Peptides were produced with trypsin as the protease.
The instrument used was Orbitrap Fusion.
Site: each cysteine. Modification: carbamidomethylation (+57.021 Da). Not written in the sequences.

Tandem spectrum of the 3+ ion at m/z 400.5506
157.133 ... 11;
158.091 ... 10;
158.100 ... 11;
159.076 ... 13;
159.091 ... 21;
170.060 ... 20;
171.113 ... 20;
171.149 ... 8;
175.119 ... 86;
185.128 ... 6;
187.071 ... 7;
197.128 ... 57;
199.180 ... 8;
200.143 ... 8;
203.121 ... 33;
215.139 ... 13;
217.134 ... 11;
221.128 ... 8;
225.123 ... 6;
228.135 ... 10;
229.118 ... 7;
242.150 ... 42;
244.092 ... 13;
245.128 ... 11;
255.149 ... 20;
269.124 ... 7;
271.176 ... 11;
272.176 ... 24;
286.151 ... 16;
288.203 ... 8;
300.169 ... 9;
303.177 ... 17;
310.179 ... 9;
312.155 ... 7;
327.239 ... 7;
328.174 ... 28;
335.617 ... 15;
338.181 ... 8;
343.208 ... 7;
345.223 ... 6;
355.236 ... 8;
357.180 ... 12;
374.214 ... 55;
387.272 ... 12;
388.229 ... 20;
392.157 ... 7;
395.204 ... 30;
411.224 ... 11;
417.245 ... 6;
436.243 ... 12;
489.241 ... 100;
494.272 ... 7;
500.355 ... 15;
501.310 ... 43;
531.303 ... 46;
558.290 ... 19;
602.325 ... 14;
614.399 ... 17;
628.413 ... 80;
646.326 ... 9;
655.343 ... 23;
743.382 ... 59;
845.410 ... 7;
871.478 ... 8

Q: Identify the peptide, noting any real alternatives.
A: AGIIDQIDAQR
Conf.: firm

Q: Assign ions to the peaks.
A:
- y1-NH3, 158.091
- y1, 175.119
- b3, 242.150
- y2-NH3, 286.151
- y2, 303.177
- a4, 327.239
- b4, 355.236
- y6-NH3^2, 357.180
- y3, 374.214
- y4, 489.241
- y5, 602.325
- y7, 845.410
Probably mixed in: GIGALVIR [z=2] - b2 171.113, b3 228.135, y2 288.203, y3 387.272, y4 500.355, y6 628.413